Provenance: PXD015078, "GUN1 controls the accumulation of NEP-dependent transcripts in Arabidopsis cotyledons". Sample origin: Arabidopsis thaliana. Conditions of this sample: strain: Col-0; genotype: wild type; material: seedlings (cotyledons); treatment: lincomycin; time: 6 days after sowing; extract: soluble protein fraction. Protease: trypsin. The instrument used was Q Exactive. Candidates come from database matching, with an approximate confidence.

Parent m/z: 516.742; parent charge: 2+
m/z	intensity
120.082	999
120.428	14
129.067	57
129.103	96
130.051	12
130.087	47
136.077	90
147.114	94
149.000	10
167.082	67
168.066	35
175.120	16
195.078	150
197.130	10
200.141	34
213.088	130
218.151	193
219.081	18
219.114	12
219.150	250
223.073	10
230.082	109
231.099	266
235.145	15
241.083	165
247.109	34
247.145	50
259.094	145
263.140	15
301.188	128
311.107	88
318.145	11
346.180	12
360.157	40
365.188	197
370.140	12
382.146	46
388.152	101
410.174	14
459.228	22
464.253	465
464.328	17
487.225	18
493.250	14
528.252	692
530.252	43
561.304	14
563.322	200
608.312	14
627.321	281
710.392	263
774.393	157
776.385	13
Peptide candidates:
- EEFVYM[Oxidation]AK, confident
Modified residues: oxidation on M6
Molecular formula: C47H69N9O15S
Share of listed intensity explained: 85%
Backbone bonds with an ion: 6 of 7
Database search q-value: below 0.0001
Measured neutral mass: 1031.469 Da
Order not shown by the fragments: none
Fragment annotation:
y1	147.114
y2	218.151
y3	365.188
y4	528.252
y5	627.321
y6	774.393
b2	259.094
y1-H2O	129.103
y1-NH3	130.087
y2-H2O	200.141
y3-CH4SO	301.188
y4-CH4SO	464.253
y5-CH4SO	563.322
y6-CH4SO	710.392
b2-H2O	241.083
b3-H2O	388.152
b4-H2O	487.225
a2	231.099
int M[Oxidation]A	219.081
int FV-CO	219.150
int VY-CO	235.145
int FV	247.145
int VY	263.140
int YM[Oxidation]	311.107
int YM[Oxidation]A	382.146
int VYM[Oxidation]	410.174
Imm-F	120.082
Imm-Y	136.077